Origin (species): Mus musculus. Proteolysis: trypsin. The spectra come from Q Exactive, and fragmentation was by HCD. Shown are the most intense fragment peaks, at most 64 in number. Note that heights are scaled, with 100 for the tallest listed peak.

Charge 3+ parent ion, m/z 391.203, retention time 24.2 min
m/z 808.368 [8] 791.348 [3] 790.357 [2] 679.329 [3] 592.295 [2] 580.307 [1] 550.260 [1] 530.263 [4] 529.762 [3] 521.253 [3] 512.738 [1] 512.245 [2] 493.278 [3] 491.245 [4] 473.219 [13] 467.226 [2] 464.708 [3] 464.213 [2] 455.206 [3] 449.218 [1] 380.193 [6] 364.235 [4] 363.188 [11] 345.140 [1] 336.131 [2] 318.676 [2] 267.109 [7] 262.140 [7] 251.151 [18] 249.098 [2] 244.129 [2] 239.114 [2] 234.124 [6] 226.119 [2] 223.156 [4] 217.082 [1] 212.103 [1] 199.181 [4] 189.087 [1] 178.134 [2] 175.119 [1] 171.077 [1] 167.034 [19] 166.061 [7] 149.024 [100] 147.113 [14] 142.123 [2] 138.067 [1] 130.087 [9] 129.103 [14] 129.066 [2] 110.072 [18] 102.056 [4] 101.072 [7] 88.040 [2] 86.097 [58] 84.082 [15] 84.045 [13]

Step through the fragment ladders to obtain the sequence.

Taking the precursor at m/z 391.203 with its charge of 3+, we get a neutral mass of 1170.587 Da.

y series, read from the C-terminus, starting from water plus a proton (19.018):
y1 147.113: +128.095 = K
y2 262.140: +115.027 = D
y3 363.188: +101.048 = T
y4 491.245: +128.057 = Q
y5 592.295: +101.050 = T
y6 679.329: +87.034 = S
y7 808.368: +129.039 = E
End of the y ladder to MH+: 363.23 = a gap (residues unknown)

b series, read from the N-terminus, beginning at a proton (1.007):
b? 364.235: +363.228 = a gap (residues unknown)
b? 493.278: +129.043 = E
b? 580.307: +87.029 = S

Putting the steps together: (363.228 Da)ESTQTDK. This is not a full sequence.

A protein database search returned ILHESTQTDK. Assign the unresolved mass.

The gap of 363.228 is ILH, calculated 363.227.
The peptide's calculated mass is 1170.588 Da.

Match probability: 90%
Interpreted peaks:
* 84.045 = E-H2O immonium
* 84.082 = K-NH3 immonium
* 86.097 = L/I immonium
* 88.040 = D immonium
* 101.072 = Q immonium
* 102.056 = E immonium
* 110.072 = H immonium
* 129.103 = y1-H2O+
* 130.087 = y1-NH3+
* 147.113 = y1+
* 171.077 = int. ST-H2O
* 189.087 = int. ST
* 199.181 = a2+
* 217.082 = int. ES
* 223.156 = int. LH-CO
* 239.114 = int. HE-CO
* 244.129 = y2-H2O+
* 249.098 = int. HE-H2O
* 251.151 = int. LH
* 262.140 = y2+
* 267.109 = int. HE
* 345.140 = int. QTD
* 363.188 = y3+
* 364.235 = b3+
* 380.193 = int. LHE
* 464.213 = y8-H2O++
* 464.708 = y8-NH3++
* 467.226 = int. LHES
* 473.219 = y8++
* 491.245 = y4+
* 493.278 = b4+
* 529.762 = y9++
* 530.263 = y9++ M+1
* 580.307 = b5+
* 592.295 = y5+
* 679.329 = y6+
* 790.357 = y7-H2O+
* 791.348 = y7-NH3+
* 808.368 = y7+